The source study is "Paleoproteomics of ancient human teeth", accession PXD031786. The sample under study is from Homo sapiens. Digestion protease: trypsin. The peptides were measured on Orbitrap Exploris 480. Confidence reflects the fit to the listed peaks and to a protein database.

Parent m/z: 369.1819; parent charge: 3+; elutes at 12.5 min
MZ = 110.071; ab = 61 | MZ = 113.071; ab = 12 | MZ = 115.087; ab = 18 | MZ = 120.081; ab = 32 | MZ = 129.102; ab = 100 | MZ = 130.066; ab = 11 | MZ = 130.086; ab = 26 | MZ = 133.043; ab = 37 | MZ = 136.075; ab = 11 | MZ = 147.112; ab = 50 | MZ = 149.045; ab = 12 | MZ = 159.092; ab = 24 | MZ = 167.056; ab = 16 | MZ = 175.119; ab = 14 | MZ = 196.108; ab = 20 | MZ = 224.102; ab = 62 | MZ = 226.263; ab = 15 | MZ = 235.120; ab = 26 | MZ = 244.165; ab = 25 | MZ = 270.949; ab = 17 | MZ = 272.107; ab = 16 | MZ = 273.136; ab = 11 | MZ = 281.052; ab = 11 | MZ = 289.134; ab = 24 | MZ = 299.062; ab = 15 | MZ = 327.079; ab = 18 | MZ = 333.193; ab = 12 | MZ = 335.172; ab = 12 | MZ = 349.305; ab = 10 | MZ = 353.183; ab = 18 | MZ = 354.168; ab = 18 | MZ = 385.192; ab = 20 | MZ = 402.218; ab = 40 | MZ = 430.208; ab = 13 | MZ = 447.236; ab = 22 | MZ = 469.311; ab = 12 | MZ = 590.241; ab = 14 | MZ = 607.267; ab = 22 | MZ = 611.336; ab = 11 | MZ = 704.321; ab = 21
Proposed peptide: C[+57.0215]KIPC[+57.0215]NWK (98%)
Elemental formula: C48H76N14O12S2 | Calculated mass: 1104.5209 Da | Protein's organism: Homo sapiens | Neutral mass: 1104.524 Da | Residues whose order the peaks leave open: C1-K2
Interpreted peaks: y1 at 147.112 | y2 at 333.193 | y3 at 447.236 | y4 at 607.267 | y5 at 704.321 | b2 at 289.134 | b3 at 402.218 | y1-H2O at 129.102 | y1-NH3 at 130.086 | y3-NH3 at 430.208 | y4-NH3 at 590.241 | b2-NH3 at 272.107 | b3-NH3 at 385.192 | a1 at 133.043 | imm W at 159.092